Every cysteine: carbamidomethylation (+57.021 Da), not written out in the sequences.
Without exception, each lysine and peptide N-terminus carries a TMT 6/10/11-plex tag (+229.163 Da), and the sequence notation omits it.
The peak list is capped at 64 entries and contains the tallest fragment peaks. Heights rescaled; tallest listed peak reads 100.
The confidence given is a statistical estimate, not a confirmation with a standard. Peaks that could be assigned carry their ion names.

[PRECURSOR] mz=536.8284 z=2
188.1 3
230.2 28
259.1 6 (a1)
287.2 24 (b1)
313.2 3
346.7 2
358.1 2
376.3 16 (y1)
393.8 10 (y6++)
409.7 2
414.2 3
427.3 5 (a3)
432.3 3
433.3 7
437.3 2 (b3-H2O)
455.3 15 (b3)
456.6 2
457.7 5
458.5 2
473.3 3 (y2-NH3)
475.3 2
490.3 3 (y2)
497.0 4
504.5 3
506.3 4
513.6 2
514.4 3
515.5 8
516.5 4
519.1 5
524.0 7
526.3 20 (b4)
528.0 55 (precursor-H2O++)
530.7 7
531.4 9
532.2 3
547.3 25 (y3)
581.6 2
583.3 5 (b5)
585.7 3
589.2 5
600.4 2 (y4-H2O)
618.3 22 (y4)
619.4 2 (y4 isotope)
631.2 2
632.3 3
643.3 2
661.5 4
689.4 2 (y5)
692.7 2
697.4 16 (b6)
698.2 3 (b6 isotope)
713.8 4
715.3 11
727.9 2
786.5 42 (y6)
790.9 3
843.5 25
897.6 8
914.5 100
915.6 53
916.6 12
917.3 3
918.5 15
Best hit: GPAAGNK
How sure: near certain
Bond coverage: 6 of 6
Precursor neutral mass: 1071.642 Da
Stretches of unproven order: none

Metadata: Derived from Rattus norvegicus. Enzyme: trypsin. Data were collected with CID fragmentation on Orbitrap Fusion Lumos. MS2 resolution: low (0.5 m/z tolerance).